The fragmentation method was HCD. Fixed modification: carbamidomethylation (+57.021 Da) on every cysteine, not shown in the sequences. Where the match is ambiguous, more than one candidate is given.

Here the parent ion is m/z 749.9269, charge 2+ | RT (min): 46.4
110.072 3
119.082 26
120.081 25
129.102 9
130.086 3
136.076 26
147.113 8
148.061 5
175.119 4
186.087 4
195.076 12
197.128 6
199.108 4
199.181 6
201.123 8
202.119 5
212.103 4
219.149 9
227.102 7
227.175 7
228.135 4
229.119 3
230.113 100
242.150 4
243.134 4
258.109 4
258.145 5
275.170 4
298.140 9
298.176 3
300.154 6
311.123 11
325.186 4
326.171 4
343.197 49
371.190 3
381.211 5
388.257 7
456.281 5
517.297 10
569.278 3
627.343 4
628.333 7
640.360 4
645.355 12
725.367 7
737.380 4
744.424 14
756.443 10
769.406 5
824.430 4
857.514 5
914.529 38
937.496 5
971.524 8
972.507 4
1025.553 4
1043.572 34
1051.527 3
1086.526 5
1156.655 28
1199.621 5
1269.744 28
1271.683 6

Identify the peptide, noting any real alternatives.
1) TQLLEGLVQELQK	almost certain

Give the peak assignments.
129.102: y1-H2O+
130.086: y1-NH3+
147.113: y1+
199.181: LL-CO internal
202.119: a2+
212.103: b2-H2O+
227.175: LL internal
228.135: VQ internal
230.113: b2+
242.150: QL internal
243.134: LE internal
258.109: QE internal
258.145: y2-NH3+
275.170: y2+
300.154: LEG internal
325.186: b3-H2O+
326.171: b3-NH3+
343.197: b3+
371.190: QEL internal
388.257: y3+
456.281: b4+
517.297: y4+
627.343: y5-H2O+
628.333: y5-NH3+
645.355: y5+
744.424: y6+
857.514: y7+
914.529: y8+
1025.553: y9-H2O+
1043.572: y9+
1156.655: y10+
1269.744: y11+

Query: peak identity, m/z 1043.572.
The ion at m/z 1043.572 is y9+, corresponding to the last 9 residues (EGLVQELQK), charge 1+.

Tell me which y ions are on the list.
y1, y2, y3, y4, y5, y6, y7, y8, y9, y10 and y11.

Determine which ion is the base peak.
What appears at m/z 230.113 is b2+, namely the first 2 residues (TQ), charge 1+.